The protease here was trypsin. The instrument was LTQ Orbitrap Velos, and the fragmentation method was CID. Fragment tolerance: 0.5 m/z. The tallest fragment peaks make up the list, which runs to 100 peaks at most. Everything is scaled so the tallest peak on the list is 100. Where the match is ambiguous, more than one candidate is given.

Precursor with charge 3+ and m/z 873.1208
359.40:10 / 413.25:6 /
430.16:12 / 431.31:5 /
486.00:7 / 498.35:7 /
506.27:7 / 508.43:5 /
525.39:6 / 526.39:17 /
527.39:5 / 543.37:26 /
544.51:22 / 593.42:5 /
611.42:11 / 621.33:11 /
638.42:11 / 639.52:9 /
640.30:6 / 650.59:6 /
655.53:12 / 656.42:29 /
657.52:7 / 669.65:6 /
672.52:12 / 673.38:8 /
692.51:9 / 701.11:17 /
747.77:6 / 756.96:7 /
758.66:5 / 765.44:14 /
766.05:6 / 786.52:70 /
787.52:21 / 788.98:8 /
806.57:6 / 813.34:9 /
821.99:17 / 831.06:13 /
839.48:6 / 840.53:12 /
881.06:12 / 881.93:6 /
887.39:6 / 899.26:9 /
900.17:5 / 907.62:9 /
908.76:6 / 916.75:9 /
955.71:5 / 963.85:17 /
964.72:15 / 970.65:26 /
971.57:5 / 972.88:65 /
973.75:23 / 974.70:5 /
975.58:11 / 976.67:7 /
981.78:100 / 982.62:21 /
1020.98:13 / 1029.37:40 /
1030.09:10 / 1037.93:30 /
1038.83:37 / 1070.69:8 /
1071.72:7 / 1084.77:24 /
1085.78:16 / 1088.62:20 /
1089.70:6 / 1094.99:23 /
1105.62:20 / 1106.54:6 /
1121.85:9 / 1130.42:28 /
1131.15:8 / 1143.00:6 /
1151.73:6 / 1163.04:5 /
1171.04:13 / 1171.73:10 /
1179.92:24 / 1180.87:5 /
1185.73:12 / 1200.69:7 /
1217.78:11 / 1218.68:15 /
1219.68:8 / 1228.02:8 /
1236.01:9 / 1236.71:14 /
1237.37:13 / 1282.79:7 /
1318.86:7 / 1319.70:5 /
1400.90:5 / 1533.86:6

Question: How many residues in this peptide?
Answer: Residue count: 24.

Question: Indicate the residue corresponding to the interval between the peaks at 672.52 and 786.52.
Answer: The two peaks differ by 114.00; this matches asparagine (N), residue mass 114.04.

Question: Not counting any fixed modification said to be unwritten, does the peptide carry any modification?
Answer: No.

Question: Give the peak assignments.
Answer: 981.78: y18++, 786.52: y7, 1037.93: b19++ or y19++, 656.42: b6, 1130.42: b21++, 970.65: y9, 543.37: b5, 1084.77: y10, 1179.92: b22++, 1094.99: y20++ or b20++, 787.52: y7 13C, 1088.62: b10, 821.99: y15++, 526.39: y5-H2O or b5-NH3, 701.11: y13++, 1085.78: y10 13C, 765.44: y14++, 840.53: y8-NH3, 1185.73: y11, 672.52: y6, 881.06: b16++, 1217.78: b11, 638.42: b6-H2O, 975.58: b9, 359.40: y3, 907.62: b17-H2O++, 916.75: b17++, 1070.69: b10-H2O, 657.52: b6 13C, 976.67: b9 13C, 1282.79: y12-NH3, 1200.69: b11-NH3, 1318.86: b12, 1071.72: b10-H2O 13C, 486.00: y9++, 1151.73: y21++, 650.59: y12++, 525.39: b5-H2O, 413.25: b4-NH3, 1089.70: b10 13C, 1533.86: b14, 1400.90: y13, 971.57: y9 13C, 1319.70: b12 13C, 593.42: y11++

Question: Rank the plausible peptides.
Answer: DSLNLIGDFLETNTNLANQNAVLK (high)

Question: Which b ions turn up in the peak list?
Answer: b5, b6, b9, b10, b11, b12, b14, b16, b17, b21 and b22.

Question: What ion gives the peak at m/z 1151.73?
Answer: For m/z 1151.73, the assignment is y21++: the last 21 residues (NLIGDFLETNTNLANQNAVLK), charge 2+.

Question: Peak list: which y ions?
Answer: y3, y6, y7, y9, y10, y11, y12, y13, y14, y15, y18 and y21.